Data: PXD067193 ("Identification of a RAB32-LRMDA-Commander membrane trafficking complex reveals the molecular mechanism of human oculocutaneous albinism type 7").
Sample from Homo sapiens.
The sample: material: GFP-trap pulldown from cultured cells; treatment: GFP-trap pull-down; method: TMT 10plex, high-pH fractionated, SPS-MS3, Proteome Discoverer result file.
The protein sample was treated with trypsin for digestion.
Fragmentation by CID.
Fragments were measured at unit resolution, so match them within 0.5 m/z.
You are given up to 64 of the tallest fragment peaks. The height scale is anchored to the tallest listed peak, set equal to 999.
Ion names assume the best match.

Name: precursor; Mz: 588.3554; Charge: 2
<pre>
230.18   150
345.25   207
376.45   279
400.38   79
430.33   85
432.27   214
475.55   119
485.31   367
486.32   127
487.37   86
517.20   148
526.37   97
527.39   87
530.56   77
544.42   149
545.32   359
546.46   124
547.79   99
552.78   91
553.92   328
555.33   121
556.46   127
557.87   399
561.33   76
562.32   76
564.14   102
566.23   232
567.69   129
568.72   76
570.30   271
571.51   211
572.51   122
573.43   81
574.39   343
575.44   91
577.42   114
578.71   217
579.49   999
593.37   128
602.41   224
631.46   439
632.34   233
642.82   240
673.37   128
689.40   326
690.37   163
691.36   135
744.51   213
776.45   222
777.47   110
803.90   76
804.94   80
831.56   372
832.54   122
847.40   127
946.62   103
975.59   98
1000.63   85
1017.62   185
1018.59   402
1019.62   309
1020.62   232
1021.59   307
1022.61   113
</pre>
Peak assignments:
ion	m/z
y1 +K(tmt)	376.45
y3 +PT	574.39
y4 +G	631.46
y5 +L	744.51
y6 +S	831.56
b1 +(tmt)-D	345.25
b2 +S	432.27
b3 +L	545.32
b4 +G	602.41
precursor-18^2+	579.49
b3 13C	546.46
y3 13C	575.44
y4 13C	632.34
y6 13C	832.54
Ranking: {"(tmt)-DSLGPTK(tmt)": "95%"}
Modified residues: a TMT 6/10/11-plex tag on the N-terminus and a TMT 6/10/11-plex tag on K7; Formula: C46[13C]8H92N10[15N]2O16; Precursor error: -0.1 ppm; Intensity explained: 34%; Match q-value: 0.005; Protein's organism: Homo sapiens; Measured neutral mass: 1174.696 Da; Order not fixed by the main ion series: P5-T6